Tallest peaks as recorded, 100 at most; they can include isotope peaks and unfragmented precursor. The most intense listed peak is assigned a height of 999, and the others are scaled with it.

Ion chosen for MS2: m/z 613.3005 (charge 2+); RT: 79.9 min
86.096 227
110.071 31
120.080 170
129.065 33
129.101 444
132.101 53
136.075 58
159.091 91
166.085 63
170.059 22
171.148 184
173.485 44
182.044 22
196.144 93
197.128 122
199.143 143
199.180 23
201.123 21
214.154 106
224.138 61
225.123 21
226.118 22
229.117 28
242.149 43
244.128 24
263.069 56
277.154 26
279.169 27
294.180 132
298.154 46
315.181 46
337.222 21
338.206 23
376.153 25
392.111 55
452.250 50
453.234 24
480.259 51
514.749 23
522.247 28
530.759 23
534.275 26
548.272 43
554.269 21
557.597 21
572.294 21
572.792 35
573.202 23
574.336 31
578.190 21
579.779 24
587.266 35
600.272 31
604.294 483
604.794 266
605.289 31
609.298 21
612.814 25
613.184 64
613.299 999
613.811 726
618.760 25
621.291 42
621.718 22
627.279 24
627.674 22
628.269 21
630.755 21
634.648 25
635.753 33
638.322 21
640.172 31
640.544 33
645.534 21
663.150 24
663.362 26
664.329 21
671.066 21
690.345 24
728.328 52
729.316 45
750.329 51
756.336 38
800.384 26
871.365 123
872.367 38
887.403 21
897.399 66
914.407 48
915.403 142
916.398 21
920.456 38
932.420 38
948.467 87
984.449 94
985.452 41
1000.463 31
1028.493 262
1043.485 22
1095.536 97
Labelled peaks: Imm-L/I = 86.096; Imm-F = 120.080; Imm-W = 159.091; y1 = 166.085; int ID-28 = 201.123; a2 = 214.154; b2-18 = 224.138; b2-17 = 225.123; int ID = 229.117; b2 = 242.149; int DM[Oxidation] = 263.069; y2-17 = 277.154; y2 = 294.180; int WK = 315.181; b3-18 = 337.222; b3-17 = 338.206; int IDM[Oxidation] = 376.153; int DM[Oxidation]E = 392.111; b4-18 = 452.250; b4-17 = 453.234; y3 = 480.259; b8-17(2+) = 522.247; b8(2+) = 530.759; int DM[Oxidation]EW = 578.190; b5-17 = 600.272; precursor-18(2+) = 604.294; precursor-18(2+) iso1 = 604.794; y4 = 609.298; precursor(2+) = 613.299; b6-18 = 728.328; b6-17 = 729.316; y5 = 756.336; y6 = 871.365; y6 iso1 = 872.367; b7-18 = 914.407; b7 = 932.420; y7 = 984.449; y7 iso1 = 985.452; b8-17 = 1043.485
Best hit: QLIDM[Oxidation]EWKF (confidence 99%)
Modified residues: oxidation on M5
Molecular formula: C57H84N12O16S
Share of listed intensity explained: 49%
Bond coverage: 7 of 8
Organism: Homo sapiens
Measured neutral mass: 1224.586 Da
Residues whose order the peaks leave open: Q1-L2

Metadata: Sample: Homo sapiens. The sample: run type: fraction series; strain: SK-N-MC expressing HLA-A*02:01; material: cells; health: Ewing sarcoma; treatment: interferon gamma; dose: 100 IU/mL; time: 24 h; extract: HLA class I peptides (bb7.2 immunoprecipitation); fraction: 7. Protease digestion: not performed. The spectra come from Orbitrap Fusion, and fragmentation was by HCD.